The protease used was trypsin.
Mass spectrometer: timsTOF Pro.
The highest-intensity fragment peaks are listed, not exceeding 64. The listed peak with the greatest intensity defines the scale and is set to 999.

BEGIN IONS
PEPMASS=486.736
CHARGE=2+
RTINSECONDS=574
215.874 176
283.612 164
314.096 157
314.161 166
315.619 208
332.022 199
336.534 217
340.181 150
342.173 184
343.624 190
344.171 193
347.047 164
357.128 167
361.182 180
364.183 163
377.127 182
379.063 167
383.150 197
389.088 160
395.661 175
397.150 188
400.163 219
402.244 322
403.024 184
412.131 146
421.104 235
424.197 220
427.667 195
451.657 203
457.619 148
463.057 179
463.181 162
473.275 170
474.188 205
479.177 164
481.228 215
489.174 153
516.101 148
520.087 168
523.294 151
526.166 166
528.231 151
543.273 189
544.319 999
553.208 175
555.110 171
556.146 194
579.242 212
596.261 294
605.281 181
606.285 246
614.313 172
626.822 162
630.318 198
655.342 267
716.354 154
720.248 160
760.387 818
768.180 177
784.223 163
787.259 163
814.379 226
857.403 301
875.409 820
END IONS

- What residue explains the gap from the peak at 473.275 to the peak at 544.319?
  The gap is 71.044, which matches alanine (A), residue mass 71.037.

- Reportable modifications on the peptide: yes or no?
  The answer is no.

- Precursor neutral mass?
  The neutral mass is 971.457 Da, from (m/z − 1.00728) × 2.

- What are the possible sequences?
  PDSEAAINR
P(correct): 99%
Competing matches: none in contention

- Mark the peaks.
  y3 (402.244), y4 (473.275), y5 (544.319), y6-H2O (655.342), y7 (760.387), y8-H2O (857.403), y8 (875.409)

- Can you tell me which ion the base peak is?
  The annotation at m/z 544.319 is y5, which stands for the last 5 residues (AAINR), charge 1+.